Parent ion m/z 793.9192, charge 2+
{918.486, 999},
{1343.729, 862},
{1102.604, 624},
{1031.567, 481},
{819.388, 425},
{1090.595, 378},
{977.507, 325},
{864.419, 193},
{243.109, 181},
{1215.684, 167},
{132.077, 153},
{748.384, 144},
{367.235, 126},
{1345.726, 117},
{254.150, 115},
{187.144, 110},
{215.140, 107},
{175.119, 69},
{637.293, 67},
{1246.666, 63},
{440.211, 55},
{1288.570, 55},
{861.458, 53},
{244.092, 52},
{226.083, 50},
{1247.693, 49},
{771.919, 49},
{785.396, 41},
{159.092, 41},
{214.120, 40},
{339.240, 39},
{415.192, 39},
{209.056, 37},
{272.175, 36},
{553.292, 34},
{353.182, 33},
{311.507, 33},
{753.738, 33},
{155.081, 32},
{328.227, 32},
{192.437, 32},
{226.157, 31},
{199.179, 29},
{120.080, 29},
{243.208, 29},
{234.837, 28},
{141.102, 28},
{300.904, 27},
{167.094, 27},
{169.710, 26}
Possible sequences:
1. GGEQLAIGISNLMQR	99%
Theoretical neutral mass: 1585.8246 Da; Error: -0.5 ppm; Intensity explained: 52%; Bonds covered: 8 of 14; Neutral mass: 1585.824 Da; Order not shown by the fragments: G1-E3, S10-Q14
Ions assigned:
{918.486, 999} "y8",
{1343.729, 862} "y12",
{1102.604, 624} "y10",
{1031.567, 481} "y9",
{819.388, 425} "?",
{1090.595, 378} "?",
{977.507, 325} "?",
{864.419, 193} "?",
{243.109, 181} "?",
{1215.684, 167} "y11",
{132.077, 153} "?",
{748.384, 144} "y6",
{367.235, 126} "?",
{1345.726, 117} "?",
{254.150, 115} "?",
{187.144, 110} "?",
{215.140, 107} "?",
{175.119, 69} "y1",
{637.293, 67} "?",
{1246.666, 63} "?",
{440.211, 55} "?",
{1288.570, 55} "?",
{861.458, 53} "y7",
{244.092, 52} "b3",
{226.083, 50} "b3-H2O",
{1247.693, 49} "?",
{771.919, 49} "?",
{785.396, 41} "p-NH3^2+",
{159.092, 41} "?",
{214.120, 40} "?",
{339.240, 39} "?",
{415.192, 39} "?",
{209.056, 37} "?",
{272.175, 36} "?",
{553.292, 34} "?",
{353.182, 33} "?",
{311.507, 33} "?",
{753.738, 33} "?",
{155.081, 32} "?",
{328.227, 32} "?",
{192.437, 32} "?",
{226.157, 31} "?",
{199.179, 29} "?",
{120.080, 29} "?",
{243.208, 29} "?",
{234.837, 28} "?",
{141.102, 28} "?",
{300.904, 27} "?",
{167.094, 27} "?",
{169.710, 26} "?"

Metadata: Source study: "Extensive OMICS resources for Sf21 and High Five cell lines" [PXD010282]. The study covers Spodoptera frugiperda and Trichoplusia ni. Conditions of this sample: strain: High Five; material: cells; extract: tryptic peptides, high pH reversed-phase prefractionated; method: MaxQuant Andromeda peak list, HCD FTMS. Protease for the digest: trypsin. Fragments with a clear isotope pattern were recalculated as singly charged ions.